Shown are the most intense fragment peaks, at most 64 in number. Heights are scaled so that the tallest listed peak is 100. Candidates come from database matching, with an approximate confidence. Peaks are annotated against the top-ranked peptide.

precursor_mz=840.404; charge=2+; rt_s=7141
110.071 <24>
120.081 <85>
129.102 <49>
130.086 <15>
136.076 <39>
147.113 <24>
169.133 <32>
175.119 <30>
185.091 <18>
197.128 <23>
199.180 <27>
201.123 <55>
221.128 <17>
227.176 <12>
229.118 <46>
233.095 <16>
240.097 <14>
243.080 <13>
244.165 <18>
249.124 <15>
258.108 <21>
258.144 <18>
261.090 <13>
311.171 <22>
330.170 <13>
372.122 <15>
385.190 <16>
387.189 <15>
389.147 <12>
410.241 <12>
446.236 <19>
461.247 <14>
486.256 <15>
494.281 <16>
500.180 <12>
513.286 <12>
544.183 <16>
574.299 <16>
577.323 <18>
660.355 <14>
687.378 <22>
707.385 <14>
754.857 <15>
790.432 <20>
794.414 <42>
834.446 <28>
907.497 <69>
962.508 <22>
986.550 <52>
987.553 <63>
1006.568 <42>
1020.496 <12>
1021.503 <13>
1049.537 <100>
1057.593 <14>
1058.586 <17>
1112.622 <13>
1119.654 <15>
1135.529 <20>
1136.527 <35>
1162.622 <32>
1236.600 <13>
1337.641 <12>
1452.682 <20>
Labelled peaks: 1049.537 [y9]; 120.081 [immonium F]; 1162.622 [y10]; 175.119 [y1]; 834.446 [y7]; 687.378 [y6]; 962.508 [y8]; 446.236 [y4]; 233.095 [a2]; 574.299 [y5]; 372.122 [b3-H2O]; 243.080 [b2-H2O]; 261.090 [b2]; 389.147 [int MEQ]; 500.180 [b4-H2O]
Call: Q[+0.9840]MEQISQFLQAAER - 85% or QMEQ[+0.9840]ISQFLQAAER - 15%
Modifications: deamidation on Q1
Calculated mass: 1678.7985 Da
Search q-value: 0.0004
Source protein: Transgelin-2 (Tagln2, Q9WVA4)
Measured neutral mass: 1678.793 Da

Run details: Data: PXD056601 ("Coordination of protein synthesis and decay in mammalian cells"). This one is from Mus musculus. Digestion enzyme: trypsin. MS/MS on Orbitrap Exploris 480, fragmentation by HCD.